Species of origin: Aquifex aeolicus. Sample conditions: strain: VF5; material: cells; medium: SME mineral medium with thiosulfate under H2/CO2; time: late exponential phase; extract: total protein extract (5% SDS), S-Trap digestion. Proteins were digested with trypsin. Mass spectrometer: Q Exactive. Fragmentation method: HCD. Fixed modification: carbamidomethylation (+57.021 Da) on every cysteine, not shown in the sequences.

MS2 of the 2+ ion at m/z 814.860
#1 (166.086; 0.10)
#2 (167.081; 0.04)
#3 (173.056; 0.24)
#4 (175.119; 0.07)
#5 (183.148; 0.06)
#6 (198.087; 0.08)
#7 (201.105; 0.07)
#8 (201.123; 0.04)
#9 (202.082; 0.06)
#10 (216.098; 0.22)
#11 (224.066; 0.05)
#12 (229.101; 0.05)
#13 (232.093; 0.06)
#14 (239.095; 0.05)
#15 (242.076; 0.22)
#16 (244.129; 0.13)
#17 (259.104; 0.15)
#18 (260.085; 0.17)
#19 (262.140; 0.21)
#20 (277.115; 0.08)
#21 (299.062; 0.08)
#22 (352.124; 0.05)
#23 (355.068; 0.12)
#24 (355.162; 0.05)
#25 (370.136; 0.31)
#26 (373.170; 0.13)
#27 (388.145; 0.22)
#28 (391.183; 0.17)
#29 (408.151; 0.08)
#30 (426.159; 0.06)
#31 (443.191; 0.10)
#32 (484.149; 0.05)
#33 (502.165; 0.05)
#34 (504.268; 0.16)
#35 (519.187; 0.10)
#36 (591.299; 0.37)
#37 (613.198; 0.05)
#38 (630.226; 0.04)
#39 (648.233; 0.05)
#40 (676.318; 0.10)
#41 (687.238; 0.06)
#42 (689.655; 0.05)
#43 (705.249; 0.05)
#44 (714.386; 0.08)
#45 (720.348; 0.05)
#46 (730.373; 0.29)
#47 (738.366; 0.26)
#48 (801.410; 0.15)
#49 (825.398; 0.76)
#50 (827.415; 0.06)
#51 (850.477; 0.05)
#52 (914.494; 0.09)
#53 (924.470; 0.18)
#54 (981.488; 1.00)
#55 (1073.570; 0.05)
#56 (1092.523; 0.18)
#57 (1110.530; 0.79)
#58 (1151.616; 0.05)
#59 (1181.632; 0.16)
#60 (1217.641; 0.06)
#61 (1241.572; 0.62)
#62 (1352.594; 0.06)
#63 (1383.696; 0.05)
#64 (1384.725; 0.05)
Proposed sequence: DGSQMEGVSFSLEDK
Match confidence: 0.99
Also possible: n/a
PTMs: none
Elemental formula: C67H105N17O28S
Share of listed intensity explained: 72%
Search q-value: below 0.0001
From protein: (R)-citramalate synthase (cimA, O66682)
Species: Aquifex aeolicus
Neutral mass: 1627.705 Da
Order not fixed by the main ion series: D1-G2, D14-K15
Fragment ions: 173.056 -> b2 | 198.087 -> internal SQ-H2O | 201.123 -> internal SL | 216.098 -> internal SQ | 232.093 -> a3 | 242.076 -> b3-H2O | 244.129 -> y2-H2O | 260.085 -> b3 | 262.140 -> y2 | 370.136 -> b4-H2O | 373.170 -> y3-H2O | 388.145 -> b4 | 391.183 -> y3 | 502.165 -> b5-NH3 | 504.268 -> y4 | 519.187 -> b5 | 591.299 -> y5 | 648.233 -> b6 | 676.318 -> y12-H2O^2+ | 687.238 -> b7-H2O | 705.249 -> b7 | 738.366 -> y6 | 825.398 -> y7 | 924.470 -> y8 | 981.488 -> y9 | 1092.523 -> y10-H2O | 1110.530 -> y10 | 1241.572 -> y11 | 1352.594 -> y12-NH3